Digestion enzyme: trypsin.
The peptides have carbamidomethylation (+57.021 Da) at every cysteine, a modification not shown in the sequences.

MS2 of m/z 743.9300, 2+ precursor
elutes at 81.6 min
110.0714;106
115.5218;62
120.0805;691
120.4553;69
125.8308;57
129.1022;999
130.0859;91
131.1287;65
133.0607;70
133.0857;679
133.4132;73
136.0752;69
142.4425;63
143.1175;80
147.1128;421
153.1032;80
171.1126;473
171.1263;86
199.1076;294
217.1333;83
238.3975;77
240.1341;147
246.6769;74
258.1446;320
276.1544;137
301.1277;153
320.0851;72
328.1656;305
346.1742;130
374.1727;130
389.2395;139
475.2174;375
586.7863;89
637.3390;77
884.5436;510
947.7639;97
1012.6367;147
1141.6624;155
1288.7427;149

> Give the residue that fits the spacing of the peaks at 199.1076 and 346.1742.
Subtraction gives 147.0666, which matches the residue mass of phenylalanine (F) (147.0684).

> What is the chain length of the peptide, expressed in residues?
It contains 13 residues.

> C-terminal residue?
Lysine [K].

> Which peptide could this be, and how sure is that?
TPFEKPTLALLEK [99%]

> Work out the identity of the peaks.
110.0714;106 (none)
115.5218;62 (none)
120.0805;691 (imm F)
120.4553;69 (none)
125.8308;57 (none)
129.1022;999 (y_1-H2O)
130.0859;91 (y_1-NH3)
131.1287;65 (none)
133.0607;70 (none)
133.0857;679 (none)
133.4132;73 (none)
136.0752;69 (none)
142.4425;63 (none)
143.1175;80 (none)
147.1128;421 (y_1)
153.1032;80 (none)
171.1126;473 (a_2)
171.1263;86 (none)
199.1076;294 (b_2)
217.1333;83 (none)
238.3975;77 (none)
240.1341;147 (none)
246.6769;74 (none)
258.1446;320 (y_2-H2O)
276.1544;137 (y_2)
301.1277;153 (none)
320.0851;72 (none)
328.1656;305 (b_3-H2O)
346.1742;130 (b_3)
374.1727;130 (int PFE)
389.2395;139 (y_3)
475.2174;375 (b_4)
586.7863;89 (none)
637.3390;77 (none)
884.5436;510 (y_8)
947.7639;97 (none)
1012.6367;147 (y_9)
1141.6624;155 (y_10)
1288.7427;149 (y_11)

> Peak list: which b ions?
b2, b3 and b4.